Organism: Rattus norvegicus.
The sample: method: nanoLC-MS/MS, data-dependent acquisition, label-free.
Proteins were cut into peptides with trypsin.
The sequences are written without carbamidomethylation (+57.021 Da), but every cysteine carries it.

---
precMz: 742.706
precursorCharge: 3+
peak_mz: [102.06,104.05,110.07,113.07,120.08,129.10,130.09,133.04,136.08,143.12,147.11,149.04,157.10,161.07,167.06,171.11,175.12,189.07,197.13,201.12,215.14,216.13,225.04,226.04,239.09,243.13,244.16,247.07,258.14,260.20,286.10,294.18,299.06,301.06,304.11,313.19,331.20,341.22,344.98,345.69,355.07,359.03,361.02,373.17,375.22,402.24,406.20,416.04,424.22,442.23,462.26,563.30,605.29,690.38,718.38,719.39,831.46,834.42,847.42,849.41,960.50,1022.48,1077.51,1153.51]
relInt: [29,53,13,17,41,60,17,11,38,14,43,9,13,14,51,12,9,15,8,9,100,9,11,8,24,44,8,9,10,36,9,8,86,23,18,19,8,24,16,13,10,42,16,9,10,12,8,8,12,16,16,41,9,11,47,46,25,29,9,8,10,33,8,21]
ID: LEPSKEYLIMGMDGVTSDLK (prob. 99%)
Elemental formula: C97H160N22O33S2
Theoretical neutral mass: 2225.0960 Da
Intensity explained: 56%
Measured neutral mass: 2225.096 Da
Order taken from the database: L1-E2, P3-Y7, G11-M12, G14-V15
Ion assignments: 215.14 = a2, 129.10 = y1-H2O, 104.05 = Imm-M, 718.38 = internal-PSKEYL, 719.39 = y7, 243.13 = b2, 147.11 = y1, 563.30 = y5, 136.08 = Imm-Y, 260.20 = y2, 1022.48 = y10, 834.42 = y8, 102.06 = Imm-E, 1153.51 = y11, 313.19 = internal-PSK, 304.11 = internal-TSD, 130.09 = y1-NH3, 442.23 = internal-EPSK, 462.26 = y4, 424.22 = b7^2, 960.50 = b8, 258.14 = internal-GVT, 375.22 = y3, 373.17 = internal-DGVT, 605.29 = internal-PSKEY, 286.10 = internal-TSD-H2O, 847.42 = b7, 406.20 = internal-EYL